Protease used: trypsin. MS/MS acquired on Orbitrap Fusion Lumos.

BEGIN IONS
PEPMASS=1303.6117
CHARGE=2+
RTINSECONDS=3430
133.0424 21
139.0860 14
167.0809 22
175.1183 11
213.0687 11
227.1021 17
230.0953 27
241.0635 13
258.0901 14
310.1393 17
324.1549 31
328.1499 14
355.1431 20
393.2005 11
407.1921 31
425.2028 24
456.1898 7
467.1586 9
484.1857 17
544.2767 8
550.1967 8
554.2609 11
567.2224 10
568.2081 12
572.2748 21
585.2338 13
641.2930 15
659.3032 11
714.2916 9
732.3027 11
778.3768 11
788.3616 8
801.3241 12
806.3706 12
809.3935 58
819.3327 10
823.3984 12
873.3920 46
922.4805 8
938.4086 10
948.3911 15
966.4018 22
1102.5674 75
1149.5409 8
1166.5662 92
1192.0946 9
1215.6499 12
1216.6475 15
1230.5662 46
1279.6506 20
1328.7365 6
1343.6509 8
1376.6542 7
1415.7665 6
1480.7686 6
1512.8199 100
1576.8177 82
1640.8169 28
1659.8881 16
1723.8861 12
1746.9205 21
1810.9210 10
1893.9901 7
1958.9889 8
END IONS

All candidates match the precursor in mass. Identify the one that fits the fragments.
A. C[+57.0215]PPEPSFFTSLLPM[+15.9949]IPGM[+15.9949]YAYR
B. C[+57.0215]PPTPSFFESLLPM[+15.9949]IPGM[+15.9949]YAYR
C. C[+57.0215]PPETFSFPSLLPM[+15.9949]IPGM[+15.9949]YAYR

Pick C, C[+57.0215]PPETFSFPSLLPM[+15.9949]IPGM[+15.9949]YAYR. Count the b and y ions that match: 9 for A, 9 for B and 13 for C.

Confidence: confident, 99%
Fragment matches: 1166.5662 (y10-CH4SO) | 1576.8177 (y14-CH4SO) | 809.3935 (y7-CH4SO) | 873.3920 (y7) | 1230.5662 (y10) | 324.1549 (internal PPE) | 1640.8169 (y14) | 230.0953 (a2) | 425.2028 (internal PPET) | 966.4018 (b8) | 133.0424 (a1) | 572.2748 (internal PPETF) | 355.1431 (b3) | 1279.6506 (y11-CH4SO) | 484.1857 (b4) | 310.1393 (internal PET-H2O) | 948.3911 (b8-H2O) | 328.1499 (internal PET) | 258.0901 (b2) | 585.2338 (b5) | 1723.8861 (y15-CH4SO) | 801.3241 (b7-H2O) | 659.3032 (internal PPETFS) | 175.1183 (y1) | 732.3027 (b6) | 1810.9210 (y16-CH4SO) | 819.3327 (b7) | 567.2224 (b5-H2O) | 938.4086 (a8) | 714.2916 (b6-H2O) | 1343.6509 (y11) | 922.4805 (y8-CH4SO) | 1376.6542 (b12) | 456.1898 (a4)